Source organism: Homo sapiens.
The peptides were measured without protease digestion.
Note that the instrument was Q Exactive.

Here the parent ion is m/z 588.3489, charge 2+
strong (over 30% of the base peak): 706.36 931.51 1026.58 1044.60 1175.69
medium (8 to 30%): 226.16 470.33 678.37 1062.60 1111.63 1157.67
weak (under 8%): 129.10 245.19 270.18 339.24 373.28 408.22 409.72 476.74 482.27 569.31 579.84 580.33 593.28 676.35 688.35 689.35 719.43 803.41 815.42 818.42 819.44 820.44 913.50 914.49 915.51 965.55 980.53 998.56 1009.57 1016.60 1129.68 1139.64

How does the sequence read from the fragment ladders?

The precursor at m/z 588.3489 with charge 2+ has a neutral mass of 1174.683 Da.

y ladder from the C-terminus, baseline water + proton = 19.018:
y2 245.19: +226.17 = a gap consistent with L/I + L/I
y3 373.28: +128.09 = K
y4 470.33: +97.05 = P
y ion 965.55: +495.22 = residues left unassigned
y ion 1062.60: +97.05 = P
Final y -> MH+: 113.09 = L/I

b series | from N-terminus | start H+ (1.007):
b ion 482.27: +481.26 = residues left unassigned
b ion 569.31: +87.04 = S
b ion 706.36: +137.05 = H
b ion 931.51: +225.15 = maybe K + P; order not shown
b ion 1044.60: +113.09 = L/I
Mass difference, last b ion to MH+ minus H2O: 113.08 = L/I

Across the two ladders, b 482.27 to the complement of y 965.55: 271.12 = maybe D + R; order not shown

From these steps alone: LP{271.12}SHPKLL. L stands for leucine or isoleucine, which have the same mass.

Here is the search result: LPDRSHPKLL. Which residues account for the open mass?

DR accounts for the 271.12 gap (calc. 271.128).
Whole peptide: calculated 1174.682 Da, measured 1174.683.

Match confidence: 0.99
Explained peaks:
m/z 245.19: y2 +LL
m/z 373.28: y3 +K
m/z 470.33: y4 +P
m/z 965.55: y8
m/z 1062.60: y9 +P
m/z 482.27: b4
m/z 569.31: b5 +S
m/z 706.36: b6 +H
m/z 931.51: b8 +PK
m/z 1044.60: b9 +L
m/z 688.35: b6-H2O
m/z 913.50: b8-H2O
m/z 914.49: b8-NH3
m/z 1026.58: b9-H2O
m/z 678.37: a6
m/z 1016.60: a9
m/z 1175.69: parent
m/z 226.16: PK internal
m/z 339.24: PKL internal
m/z 593.28: PDRSH internal